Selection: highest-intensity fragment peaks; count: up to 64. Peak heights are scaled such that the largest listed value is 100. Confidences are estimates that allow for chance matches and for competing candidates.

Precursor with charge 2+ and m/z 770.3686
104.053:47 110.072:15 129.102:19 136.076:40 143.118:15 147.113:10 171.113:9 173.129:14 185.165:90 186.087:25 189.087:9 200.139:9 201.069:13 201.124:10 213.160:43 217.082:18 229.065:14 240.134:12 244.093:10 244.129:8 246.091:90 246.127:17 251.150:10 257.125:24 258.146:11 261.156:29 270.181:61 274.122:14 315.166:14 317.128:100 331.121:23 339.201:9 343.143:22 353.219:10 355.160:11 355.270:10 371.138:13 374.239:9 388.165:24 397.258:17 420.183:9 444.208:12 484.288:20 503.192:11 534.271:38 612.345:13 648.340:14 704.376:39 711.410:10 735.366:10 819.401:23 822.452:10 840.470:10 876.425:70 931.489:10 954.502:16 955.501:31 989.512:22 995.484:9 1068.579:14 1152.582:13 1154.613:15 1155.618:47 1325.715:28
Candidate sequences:
1) MNAAYIGN(deam)GIC(cam)INK: confident
Mods: deamidation on N8 and carbamidomethylation on C11
Chemical formula: C65H106N18O21S2
Mass error: +0.3 ppm
Explained intensity: 49%
Bond coverage: 11 of 13
Protein: M18 family aminopeptidase (TPE_1815, S6A8R5)
Residues: 362-375
Marked peaks: 104.053 [imm. M], 129.102 [y1-H2O], 136.076 [imm. Y], 143.118 [internal IG-CO], 147.113 [y1], 171.113 [internal IG], 186.087 [internal NA], 229.065 [b2-NH3], 244.129 [y2-NH3], 246.091 [b2], 246.127 [internal IC(cam)-CO], 257.125 [internal NAA], 261.156 [y2], 274.122 [internal IC(cam)], 317.128 [b3], 371.138 [b4-NH3], 374.239 [y3], 388.165 [b4], 534.271 [y4], 704.376 [y6], 819.401 [y7], 876.425 [y8], 989.512 [y9], 1152.582 [y10]

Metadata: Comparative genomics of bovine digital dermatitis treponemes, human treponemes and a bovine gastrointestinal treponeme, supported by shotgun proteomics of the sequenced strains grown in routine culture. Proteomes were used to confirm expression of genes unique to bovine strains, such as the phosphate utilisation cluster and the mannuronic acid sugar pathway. Experimental condition: organism: Treponema pedis; material: cell pellet. Protease: trypsin. The spectra were recorded on Q Exactive.